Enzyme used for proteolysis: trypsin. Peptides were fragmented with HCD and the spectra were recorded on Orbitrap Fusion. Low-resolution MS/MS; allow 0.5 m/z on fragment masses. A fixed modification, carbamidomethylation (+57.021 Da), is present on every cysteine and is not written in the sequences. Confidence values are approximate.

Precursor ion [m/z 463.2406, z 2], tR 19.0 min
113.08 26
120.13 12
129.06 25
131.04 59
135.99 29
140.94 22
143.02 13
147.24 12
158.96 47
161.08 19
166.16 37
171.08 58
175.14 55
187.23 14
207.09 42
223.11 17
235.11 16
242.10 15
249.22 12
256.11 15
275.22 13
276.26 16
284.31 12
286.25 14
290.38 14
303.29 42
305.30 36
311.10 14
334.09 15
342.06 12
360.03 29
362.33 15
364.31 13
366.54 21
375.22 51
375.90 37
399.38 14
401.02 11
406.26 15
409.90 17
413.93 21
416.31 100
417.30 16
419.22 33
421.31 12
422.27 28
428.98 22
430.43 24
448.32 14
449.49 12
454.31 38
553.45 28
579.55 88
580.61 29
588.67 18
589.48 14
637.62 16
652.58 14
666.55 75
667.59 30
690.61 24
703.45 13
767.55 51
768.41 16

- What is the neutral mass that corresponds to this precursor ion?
  A neutral mass of 924.467 Da follows from (m/z − 1.00728) × 2.

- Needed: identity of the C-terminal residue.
  Arginine, i.e. R.

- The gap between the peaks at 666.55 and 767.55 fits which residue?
  Gap 101.00: threonine (T), residue mass 101.05.

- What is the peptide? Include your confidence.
  1. ASTSYIQR 99%

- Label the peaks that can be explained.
  131.04 is a2, 135.99 is immonium Y, 158.96 is b2, 175.14 is y1, 242.10 is b3-H2O, 286.25 is y2-NH3, 290.38 is y4^2+, 303.29 is y2, 399.38 is y3-NH3, 416.31 is y3, 417.30 is y3 13C, 454.31 is parent-H2O^2+, 579.55 is y4, 580.61 is y4 13C, 666.55 is y5, 667.59 is y5 13C, 767.55 is y6, 768.41 is y6 13C

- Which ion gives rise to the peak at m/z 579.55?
  Ion y4 is the peak at m/z 579.55: the last 4 residues (YIQR), charge 1+.